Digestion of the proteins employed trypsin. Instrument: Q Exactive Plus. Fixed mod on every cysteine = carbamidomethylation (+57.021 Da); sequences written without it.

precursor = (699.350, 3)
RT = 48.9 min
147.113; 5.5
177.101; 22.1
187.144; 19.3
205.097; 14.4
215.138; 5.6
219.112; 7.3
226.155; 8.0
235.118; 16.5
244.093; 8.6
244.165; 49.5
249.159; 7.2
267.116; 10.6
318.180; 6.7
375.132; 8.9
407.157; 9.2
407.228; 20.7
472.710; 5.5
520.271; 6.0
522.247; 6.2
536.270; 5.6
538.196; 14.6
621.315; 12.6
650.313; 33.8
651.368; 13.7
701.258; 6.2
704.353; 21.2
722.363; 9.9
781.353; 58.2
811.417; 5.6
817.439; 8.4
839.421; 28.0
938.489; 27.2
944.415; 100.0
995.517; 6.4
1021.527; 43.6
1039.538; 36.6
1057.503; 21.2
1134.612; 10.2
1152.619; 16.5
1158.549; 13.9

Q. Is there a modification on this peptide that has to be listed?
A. No modifications to list.

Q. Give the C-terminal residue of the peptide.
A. Lysine, K.

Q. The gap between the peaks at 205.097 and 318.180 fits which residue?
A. Subtraction gives 113.083, which matches the residue mass of leucine or isoleucine (L/I) (113.084).

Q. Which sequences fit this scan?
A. GFLPHVGMVTIYMNEYPK (near certain)

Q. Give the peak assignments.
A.
147.113 → y1+
244.165 → y2+
407.228 → y3+
536.270 → y4+
650.313 → y5+
781.353 → y6+
944.415 → y7+
472.710 → y7++
1057.503 → y8+
1158.549 → y9+
205.097 → b2+
318.180 → b3+
839.421 → b8+
938.489 → b9+
1039.538 → b10+
520.271 → b10++
1152.619 → b11+
226.155 → y2-H2O+
1021.527 → b10-H2O+
1134.612 → b11-H2O+
177.101 → a2+
187.144 → int. TI-CO
215.138 → int. TI
235.118 → int. PH
244.093 → int. NE
375.132 → int. MNE
407.157 → int. NEY
522.247 → int. PHVGM
538.196 → int. YMNE
621.315 → int. PHVGMV

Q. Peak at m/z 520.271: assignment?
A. m/z 520.271 corresponds to b10++, i.e. the first 10 residues (GFLPHVGMVT), charge 2+.

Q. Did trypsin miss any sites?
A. No, none.

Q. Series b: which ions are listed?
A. b2, b3, b8, b9, b10 and b11.

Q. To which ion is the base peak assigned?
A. m/z 944.415 = y7+; the last 7 residues (YMNEYPK), charge 1+.